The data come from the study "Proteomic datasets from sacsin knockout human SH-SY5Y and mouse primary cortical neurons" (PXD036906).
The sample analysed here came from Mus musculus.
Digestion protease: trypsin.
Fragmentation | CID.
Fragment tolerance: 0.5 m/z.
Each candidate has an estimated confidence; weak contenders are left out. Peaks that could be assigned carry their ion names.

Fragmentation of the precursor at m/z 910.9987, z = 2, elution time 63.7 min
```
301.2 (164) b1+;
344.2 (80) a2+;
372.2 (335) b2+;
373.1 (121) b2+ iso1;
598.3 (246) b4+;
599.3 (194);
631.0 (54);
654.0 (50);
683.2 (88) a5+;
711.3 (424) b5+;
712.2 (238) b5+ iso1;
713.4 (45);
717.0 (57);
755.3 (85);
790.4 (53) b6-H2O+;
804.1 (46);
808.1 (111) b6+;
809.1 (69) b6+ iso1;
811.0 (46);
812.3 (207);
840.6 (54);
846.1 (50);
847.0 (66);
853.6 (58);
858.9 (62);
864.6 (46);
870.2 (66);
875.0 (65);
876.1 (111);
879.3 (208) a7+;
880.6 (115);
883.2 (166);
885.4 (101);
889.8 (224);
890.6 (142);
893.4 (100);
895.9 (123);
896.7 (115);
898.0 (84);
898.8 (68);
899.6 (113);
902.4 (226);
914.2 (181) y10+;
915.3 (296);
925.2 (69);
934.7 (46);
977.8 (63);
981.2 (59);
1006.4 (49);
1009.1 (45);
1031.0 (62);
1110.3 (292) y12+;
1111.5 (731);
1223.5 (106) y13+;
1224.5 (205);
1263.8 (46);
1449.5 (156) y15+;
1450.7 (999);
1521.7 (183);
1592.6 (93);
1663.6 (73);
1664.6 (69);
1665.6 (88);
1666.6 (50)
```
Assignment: (tmt)-AAPELPVPTGGPMAGAR (prob. 0.70)
Neutral mass: 1819.983 Da